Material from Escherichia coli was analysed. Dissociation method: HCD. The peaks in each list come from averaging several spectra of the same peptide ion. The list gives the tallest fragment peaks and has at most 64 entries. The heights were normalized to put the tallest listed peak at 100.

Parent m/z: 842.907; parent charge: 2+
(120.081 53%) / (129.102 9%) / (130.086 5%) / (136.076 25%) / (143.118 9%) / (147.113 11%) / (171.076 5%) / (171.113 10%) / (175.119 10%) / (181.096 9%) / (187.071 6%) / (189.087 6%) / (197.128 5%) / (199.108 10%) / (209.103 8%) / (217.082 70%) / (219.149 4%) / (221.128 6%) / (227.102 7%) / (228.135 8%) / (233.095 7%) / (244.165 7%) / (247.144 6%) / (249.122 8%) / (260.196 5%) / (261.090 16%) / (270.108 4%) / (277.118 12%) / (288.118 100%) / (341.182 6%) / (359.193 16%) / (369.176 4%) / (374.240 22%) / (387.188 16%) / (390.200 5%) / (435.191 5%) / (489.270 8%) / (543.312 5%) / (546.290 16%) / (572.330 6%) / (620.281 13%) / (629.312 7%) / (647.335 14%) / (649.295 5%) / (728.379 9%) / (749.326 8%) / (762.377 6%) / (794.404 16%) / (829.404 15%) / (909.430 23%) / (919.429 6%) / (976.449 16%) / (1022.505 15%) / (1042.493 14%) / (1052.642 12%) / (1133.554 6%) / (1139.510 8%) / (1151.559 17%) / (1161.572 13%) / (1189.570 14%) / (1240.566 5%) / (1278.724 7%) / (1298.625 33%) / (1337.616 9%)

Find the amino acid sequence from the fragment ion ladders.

The neutral mass of the precursor (m/z 842.907, 2+) is 1683.799 Da.

y series, reading in from the C-terminus, initial value water plus a proton (19.018):
y1 147.113: +128.095 = K
y2 260.196: +113.083 = L/I
y3 374.240: +114.044 = N
y4 489.270: +115.030 = D
y5 546.290: +57.020 = G
y6 647.335: +101.045 = T
y7 794.404: +147.069 = F
y8 909.430: +115.026 = D
y9 1022.505: +113.075 = L/I
y10 1151.559: +129.054 = E
y11 1298.625: +147.066 = F
Spacing between the final y ion and MH+: 386.18 = a stretch that the mass alone does not identify

b series from the N-terminal end, starting value H+ (1.007):
b2 217.082: +216.075 = a gap consistent with C + L/I, or D + T, or E + S
b3 288.118: +71.036 = A
b4 387.188: +99.070 = V

These steps get as far as (216.075 Da)AVFELDFTGDNLK, leaving the gaps open. Any L could be I.

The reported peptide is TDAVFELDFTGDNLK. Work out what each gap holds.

216.075 Da is TD, whose residues add up to 216.075.
Whole peptide: calculated 1683.799 Da, measured 1683.799.

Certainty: 0.99
Assigned peaks: 120.081 imm. F; 129.102 y1-H2O; 130.086 y1-NH3; 143.118 internal AV-CO; 147.113 y1; 171.113 internal AV; 187.071 internal DA; 189.087 a2; 217.082 b2; 219.149 internal VF-CO; 221.128 internal FT-CO; 228.135 internal NL; 247.144 internal VF; 249.122 internal FT; 260.196 y2; 270.108 b3-H2O; 277.118 internal FE; 288.118 b3; 359.193 a4; 369.176 b4-H2O; 374.240 y3; 387.188 b4; 390.200 internal FEL; 489.270 y4; 546.290 y5; 647.335 y6; 794.404 y7; 909.430 y8; 1022.505 y9; 1133.554 y10-H2O; 1151.559 y10; 1298.625 y11